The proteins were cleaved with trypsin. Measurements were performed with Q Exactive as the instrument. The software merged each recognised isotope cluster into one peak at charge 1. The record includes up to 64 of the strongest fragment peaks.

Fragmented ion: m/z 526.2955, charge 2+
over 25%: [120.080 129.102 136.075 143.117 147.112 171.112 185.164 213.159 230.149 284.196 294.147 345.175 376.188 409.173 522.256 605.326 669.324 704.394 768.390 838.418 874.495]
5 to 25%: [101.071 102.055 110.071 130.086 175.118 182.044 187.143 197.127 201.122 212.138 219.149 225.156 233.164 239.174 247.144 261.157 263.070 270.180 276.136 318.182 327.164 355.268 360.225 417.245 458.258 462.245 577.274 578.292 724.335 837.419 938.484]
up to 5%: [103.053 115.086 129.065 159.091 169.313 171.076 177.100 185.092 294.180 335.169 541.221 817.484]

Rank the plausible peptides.
  LGLVFLDM(+15.99)K, secure

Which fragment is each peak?
y5-CH4SO (605.326), internal LV-CO (185.164), y2 (294.147), y5 (669.324), F immonium (120.080), b2 (171.112), b3 (284.196), y6-CH4SO (704.394), y2-CH4SO (230.149), y1-H2O (129.102), y3 (409.173), internal LV (213.159), y6 (768.390), y3-CH4SO (345.175), a2 (143.117), y8-CH4SO (874.495), y4 (522.256), y1 (147.112), y6-NH3^2 (376.188), internal GLV (270.180), internal FL-CO (233.164), internal VF-CO (219.149), internal FL (261.157), internal VF (247.144), y1-NH3 (130.086), y4-CH4SO (458.258), internal DM(+15.99) (263.070), y2-H2O (276.136), internal LVF (360.225), internal GLVF (417.245), y5^2 (335.169)

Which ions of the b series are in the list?
b2 and b3.

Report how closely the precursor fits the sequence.
-1.8 ppm, based on a calculated m/z of 526.2965.

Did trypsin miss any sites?
Zero.

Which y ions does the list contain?
y1, y2, y3, y4, y5 and y6.